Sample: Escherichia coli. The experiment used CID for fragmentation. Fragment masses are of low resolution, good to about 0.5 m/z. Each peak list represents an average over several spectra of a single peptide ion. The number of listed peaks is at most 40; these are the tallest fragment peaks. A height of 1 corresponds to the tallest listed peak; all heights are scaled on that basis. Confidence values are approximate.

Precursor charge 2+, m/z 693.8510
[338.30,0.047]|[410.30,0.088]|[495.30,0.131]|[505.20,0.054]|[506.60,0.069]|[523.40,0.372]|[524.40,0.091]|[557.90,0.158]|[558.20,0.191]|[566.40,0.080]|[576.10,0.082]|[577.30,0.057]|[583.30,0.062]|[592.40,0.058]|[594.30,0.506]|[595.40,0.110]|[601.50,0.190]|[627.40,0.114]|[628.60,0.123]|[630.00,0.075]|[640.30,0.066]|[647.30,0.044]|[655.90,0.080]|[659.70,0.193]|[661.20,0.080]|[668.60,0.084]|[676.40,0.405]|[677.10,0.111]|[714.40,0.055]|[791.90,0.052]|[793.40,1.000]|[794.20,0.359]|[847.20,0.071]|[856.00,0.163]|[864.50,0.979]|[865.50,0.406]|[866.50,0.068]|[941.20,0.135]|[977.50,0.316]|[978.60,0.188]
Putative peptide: GQSHLAPINYMR (0.99)
Bonds covered: 6 of 11
From protein: DNA mismatch repair protein MutS (mutS, P23909)
Protein positions: 480-491
Organism: Escherichia coli
Annotation:
[338.30,0.047] unassigned|[410.30,0.088] b(4)+|[495.30,0.131] a(5)+|[505.20,0.054] b(5)-H2O+|[506.60,0.069] unassigned|[523.40,0.372] b(5)+|[524.40,0.091] b(5)+ 13C|[557.90,0.158] y(9)++|[558.20,0.191] unassigned|[566.40,0.080] unassigned|[576.10,0.082] unassigned|[577.30,0.057] unassigned|[583.30,0.062] y(4)+|[592.40,0.058] y(10)-H2O++|[594.30,0.506] b(6)+|[595.40,0.110] b(6)+ 13C|[601.50,0.190] y(10)++|[627.40,0.114] unassigned|[628.60,0.123] unassigned|[630.00,0.075] unassigned|[640.30,0.066] unassigned|[647.30,0.044] unassigned|[655.90,0.080] unassigned|[659.70,0.193] unassigned|[661.20,0.080] unassigned|[668.60,0.084] unassigned|[676.40,0.405] unassigned|[677.10,0.111] unassigned|[714.40,0.055] unassigned|[791.90,0.052] unassigned|[793.40,1.000] y(6)+|[794.20,0.359] unassigned|[847.20,0.071] unassigned|[856.00,0.163] unassigned|[864.50,0.979] y(7)+|[865.50,0.406] y(7)+ 13C|[866.50,0.068] unassigned|[941.20,0.135] unassigned|[977.50,0.316] y(8)+|[978.60,0.188] y(8)+ 13C